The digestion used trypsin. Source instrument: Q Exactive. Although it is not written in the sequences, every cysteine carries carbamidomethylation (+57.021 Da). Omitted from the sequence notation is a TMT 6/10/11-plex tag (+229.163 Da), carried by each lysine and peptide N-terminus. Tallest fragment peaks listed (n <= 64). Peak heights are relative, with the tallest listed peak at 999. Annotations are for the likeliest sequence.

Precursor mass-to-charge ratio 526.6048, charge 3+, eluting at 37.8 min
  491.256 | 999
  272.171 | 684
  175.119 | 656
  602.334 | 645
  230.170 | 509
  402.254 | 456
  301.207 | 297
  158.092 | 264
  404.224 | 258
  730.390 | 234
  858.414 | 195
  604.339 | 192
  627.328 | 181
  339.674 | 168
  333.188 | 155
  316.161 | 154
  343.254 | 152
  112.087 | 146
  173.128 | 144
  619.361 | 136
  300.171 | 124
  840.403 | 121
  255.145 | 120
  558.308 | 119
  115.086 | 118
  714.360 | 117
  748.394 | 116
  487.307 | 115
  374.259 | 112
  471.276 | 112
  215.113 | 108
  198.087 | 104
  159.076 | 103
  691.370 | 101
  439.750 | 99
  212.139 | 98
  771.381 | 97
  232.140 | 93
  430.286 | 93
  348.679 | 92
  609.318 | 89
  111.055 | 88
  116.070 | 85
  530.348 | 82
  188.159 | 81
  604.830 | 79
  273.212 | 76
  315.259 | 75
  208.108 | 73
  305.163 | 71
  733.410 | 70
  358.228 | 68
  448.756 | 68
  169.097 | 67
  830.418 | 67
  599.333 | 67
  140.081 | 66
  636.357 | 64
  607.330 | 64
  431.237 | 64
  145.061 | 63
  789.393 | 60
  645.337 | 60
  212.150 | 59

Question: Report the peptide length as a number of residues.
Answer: It has 12 residues.

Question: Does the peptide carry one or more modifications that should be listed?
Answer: Yes, it is modified: phosphorylation on T10.

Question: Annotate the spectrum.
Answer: 112.087 (imm(R-NH3)), 158.092 (y1-NH3+), 175.119 (y1+), 230.170 (whole tag), 255.145 (y2-NH3+), 272.171 (y2+), 315.259 (a1+), 343.254 (b1+), 430.286 (b2+), 439.750 (y8-H3PO4++), 487.307 (b3+), 602.334 (b4+), 604.830 (b10-H3PO4++), 730.390 (b5+)

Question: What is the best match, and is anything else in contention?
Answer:
1) LSGDQPAART(+79.97)PR (confident)

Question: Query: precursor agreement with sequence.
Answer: The deviation from the calculated m/z of 526.6048 is 0.0 ppm.

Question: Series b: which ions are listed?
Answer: b1, b2, b3, b4 and b5.

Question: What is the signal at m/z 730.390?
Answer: It is b5+ at m/z 730.390: the first 5 residues (LSGDQ), charge 1+.